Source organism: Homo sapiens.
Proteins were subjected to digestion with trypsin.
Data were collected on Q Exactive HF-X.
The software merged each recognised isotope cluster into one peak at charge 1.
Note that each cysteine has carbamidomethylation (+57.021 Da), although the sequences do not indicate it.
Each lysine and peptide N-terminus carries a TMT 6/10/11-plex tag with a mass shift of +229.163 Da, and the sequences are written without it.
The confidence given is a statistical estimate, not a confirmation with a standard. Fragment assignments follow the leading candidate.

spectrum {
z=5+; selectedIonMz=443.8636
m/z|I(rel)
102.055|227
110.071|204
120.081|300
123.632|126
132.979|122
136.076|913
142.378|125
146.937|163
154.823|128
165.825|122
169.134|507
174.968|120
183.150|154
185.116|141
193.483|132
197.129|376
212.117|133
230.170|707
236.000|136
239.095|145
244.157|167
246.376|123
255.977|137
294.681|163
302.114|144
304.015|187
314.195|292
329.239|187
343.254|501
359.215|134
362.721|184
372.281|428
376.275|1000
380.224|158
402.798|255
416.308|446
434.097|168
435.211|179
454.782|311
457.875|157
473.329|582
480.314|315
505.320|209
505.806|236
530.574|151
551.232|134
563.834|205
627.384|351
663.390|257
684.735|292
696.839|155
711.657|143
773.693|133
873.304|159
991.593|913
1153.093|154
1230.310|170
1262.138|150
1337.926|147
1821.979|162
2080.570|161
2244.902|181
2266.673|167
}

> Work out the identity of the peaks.
| m/z | ion |
|---|---|
| 376.28 | y1 +K |
| 505.32 | y2 +E |
| 663.39 | y4 +SA |
| 343.25 | b1 +I |
| 480.31 | b2 +H |
| 627.38 | b3 +F |
| 314.20 | b3²⁺ |
| 362.72 | b4²⁺ +P |
| 454.78 | b6²⁺ +LA |
| 244.16 | y2-H2O²⁺ |
| 380.22 | y5-NH3²⁺ |
| 991.59 | b7-H2O |
| 102.06 | imm(E) |
| 110.07 | imm(H) |
| 120.08 | imm(F) |
| 136.08 | imm(Y) |
| 230.17 | cleaved tag |

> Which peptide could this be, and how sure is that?
IHFPLATYAPVISAEK
Confidence: almost certain

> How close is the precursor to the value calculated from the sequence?
Calculated m/z: 443.8636; error: -0.1 ppm.